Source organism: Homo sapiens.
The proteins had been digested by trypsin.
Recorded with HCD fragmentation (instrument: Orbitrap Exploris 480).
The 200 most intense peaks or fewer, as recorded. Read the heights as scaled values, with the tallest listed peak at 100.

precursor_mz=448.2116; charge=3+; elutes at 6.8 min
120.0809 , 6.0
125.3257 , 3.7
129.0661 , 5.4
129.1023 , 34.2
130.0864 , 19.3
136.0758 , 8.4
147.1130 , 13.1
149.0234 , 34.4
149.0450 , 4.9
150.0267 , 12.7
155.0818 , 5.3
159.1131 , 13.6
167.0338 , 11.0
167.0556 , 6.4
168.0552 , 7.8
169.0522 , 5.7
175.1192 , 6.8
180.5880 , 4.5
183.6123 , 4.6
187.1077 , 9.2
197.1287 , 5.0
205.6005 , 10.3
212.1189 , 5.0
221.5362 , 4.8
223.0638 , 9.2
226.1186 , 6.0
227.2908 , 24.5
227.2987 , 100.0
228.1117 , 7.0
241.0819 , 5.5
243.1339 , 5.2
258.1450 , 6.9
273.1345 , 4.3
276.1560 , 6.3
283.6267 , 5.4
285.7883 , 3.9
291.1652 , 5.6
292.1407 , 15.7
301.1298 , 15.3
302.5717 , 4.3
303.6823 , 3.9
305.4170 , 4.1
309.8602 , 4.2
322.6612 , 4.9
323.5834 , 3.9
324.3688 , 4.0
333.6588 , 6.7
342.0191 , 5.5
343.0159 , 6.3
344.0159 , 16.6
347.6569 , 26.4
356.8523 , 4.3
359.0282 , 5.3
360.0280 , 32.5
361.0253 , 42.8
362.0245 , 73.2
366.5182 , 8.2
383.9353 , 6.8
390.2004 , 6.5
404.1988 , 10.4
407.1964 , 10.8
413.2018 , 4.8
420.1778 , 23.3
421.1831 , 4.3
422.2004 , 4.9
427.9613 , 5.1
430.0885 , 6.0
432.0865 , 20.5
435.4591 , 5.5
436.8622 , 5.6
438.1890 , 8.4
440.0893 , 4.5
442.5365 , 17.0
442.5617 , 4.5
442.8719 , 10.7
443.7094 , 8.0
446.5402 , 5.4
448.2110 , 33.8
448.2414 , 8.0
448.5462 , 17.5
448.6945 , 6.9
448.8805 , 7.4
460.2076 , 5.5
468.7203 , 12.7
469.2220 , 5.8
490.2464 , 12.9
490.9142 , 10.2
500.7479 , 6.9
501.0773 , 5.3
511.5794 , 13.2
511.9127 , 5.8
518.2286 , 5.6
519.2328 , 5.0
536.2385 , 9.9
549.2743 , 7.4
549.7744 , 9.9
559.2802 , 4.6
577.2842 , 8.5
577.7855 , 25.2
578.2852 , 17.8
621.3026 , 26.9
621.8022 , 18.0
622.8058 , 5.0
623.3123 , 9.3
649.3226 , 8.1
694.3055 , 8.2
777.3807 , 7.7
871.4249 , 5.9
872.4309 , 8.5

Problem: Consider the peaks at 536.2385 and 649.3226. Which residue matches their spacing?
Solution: With a residue mass of 113.0841, leucine or isoleucine (L/I) matches the gap of 113.0841.

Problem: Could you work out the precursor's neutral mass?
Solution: That works out to 1341.613 Da: (m/z − 1.00728) × 3.

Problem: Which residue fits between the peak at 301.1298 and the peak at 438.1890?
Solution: Delta = 137.0592; match: histidine (H) (residue mass 137.0589).

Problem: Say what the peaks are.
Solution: y1-H2O = 129.1023 | y1-NH3 = 130.0864 | imm(Y) = 136.0758 | y1 = 147.1130 | y2-H2O = 258.1450 | a2 = 273.1345 | y2 = 276.1560 | b4^2 = 283.6267 | b2 = 301.1298 | b5^2 = 347.6569 | b6^2 = 404.1988 | y3 = 407.1964 | b3-H2O = 420.1778 | b3-H2O M+1 = 421.1831 | b3 = 438.1890 | p-NH3^3 = 442.5365 | p-NH3^3 M+1 = 442.8719 | p^3 = 448.2110 | p^3 M+1 = 448.5462 | p^3 M+2 = 448.8805 | b7-NH3^2 = 460.2076 | b7^2 = 468.7203 | b7^2 M+1 = 469.2220 | y4-H2O = 518.2286 | y4 = 536.2385 | y5 = 649.3226 | b5 = 694.3055 | y6 = 777.3807

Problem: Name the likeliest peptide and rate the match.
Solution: HYHQQIEMEK (prob. 99%)

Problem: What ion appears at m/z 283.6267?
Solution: The annotation at m/z 283.6267 is b4^2, which stands for the first 4 residues (HYHQ), charge 2+.

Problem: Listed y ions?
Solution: y1, y2, y3, y4, y5 and y6.